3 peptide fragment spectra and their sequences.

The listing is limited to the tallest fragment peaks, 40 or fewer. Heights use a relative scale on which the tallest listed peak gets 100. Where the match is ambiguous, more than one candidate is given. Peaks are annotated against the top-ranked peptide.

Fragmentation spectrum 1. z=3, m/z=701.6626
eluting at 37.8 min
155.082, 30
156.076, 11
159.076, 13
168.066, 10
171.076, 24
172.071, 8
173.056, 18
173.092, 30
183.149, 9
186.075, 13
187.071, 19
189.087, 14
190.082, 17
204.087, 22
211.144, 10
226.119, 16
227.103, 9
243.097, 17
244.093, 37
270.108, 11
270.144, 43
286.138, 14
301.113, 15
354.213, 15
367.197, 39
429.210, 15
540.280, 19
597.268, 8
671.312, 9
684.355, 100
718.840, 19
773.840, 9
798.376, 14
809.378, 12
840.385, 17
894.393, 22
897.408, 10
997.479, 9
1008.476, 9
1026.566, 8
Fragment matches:
270.144  y3
367.197  y4
244.093  int GDA
155.082  y2-H2O
173.092  y2
540.280  int PGAKGE
718.840  b16++
173.056  b2
840.385  b9
226.119  int PGA
354.213  int PGAK
301.113  b3
270.108  int PGD
Likeliest peptide: DGQPGAKGEPGDAGAKGDAGPPGP, 0.90
Residues whose order the peaks leave open: D1-G2, P4-E9, P10-K16, G17-G20, G23-P24

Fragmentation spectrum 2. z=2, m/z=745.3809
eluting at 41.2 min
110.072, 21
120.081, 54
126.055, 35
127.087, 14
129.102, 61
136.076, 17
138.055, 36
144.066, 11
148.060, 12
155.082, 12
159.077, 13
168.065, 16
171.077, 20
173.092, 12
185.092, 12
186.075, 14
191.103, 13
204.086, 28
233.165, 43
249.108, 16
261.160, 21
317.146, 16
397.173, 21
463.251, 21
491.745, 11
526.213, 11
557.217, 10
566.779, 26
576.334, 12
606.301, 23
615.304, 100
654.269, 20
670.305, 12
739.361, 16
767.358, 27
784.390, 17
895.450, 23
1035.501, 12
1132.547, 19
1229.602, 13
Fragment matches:
615.304  y12++
120.081  F immonium
233.165  a2
566.779  y11++
606.301  y12-H2O++
397.173  int PPSD
463.251  y5
261.160  b2
654.269  int PPSDEQ
1132.547  y11
317.146  y4-H2O
159.077  int GT
191.103  y2
1229.602  y12
173.092  y2-H2O
1035.501  y10
670.305  int PSDEQL
185.092  int PS
576.334  y6
526.213  int PPSDE
557.217  int PSDEQ
Likeliest peptide: IFPPSDEQLKSGTA, 0.90
Residues whose order the peaks leave open: I1-F2, S5-Q8, K10-G12, T13-A14

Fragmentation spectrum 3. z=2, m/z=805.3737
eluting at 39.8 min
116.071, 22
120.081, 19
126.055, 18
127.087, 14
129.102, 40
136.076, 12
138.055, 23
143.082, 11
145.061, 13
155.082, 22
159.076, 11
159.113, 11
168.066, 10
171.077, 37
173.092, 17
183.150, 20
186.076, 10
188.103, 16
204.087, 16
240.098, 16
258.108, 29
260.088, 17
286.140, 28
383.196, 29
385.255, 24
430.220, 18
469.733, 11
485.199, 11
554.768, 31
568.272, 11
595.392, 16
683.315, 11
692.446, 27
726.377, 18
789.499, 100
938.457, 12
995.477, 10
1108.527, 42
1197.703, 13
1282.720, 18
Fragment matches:
789.499  y7
692.446  y6
385.255  y3
260.088  b3
595.392  y5
145.061  b2
Likeliest peptide: SGDSDDDEPPPLPRL, 0.90
Residues whose order the peaks leave open: S1-G2, S4-E8, P11-L12, P13-L15

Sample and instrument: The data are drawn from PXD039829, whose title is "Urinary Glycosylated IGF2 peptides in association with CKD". Material from Homo sapiens was analysed. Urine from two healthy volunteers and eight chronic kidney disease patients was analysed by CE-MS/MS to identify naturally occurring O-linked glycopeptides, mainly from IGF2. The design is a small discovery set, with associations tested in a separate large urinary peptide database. Urine diluted with urea/NH4OH/SDS, 20 kDa ultrafiltration, PD-10 desalting, lyophilised, reconstituted in water; CE-MS/MS on Orbitrap Velos, positive mode, HCD top 20. Data were acquired on peptides that had not been treated with a protease.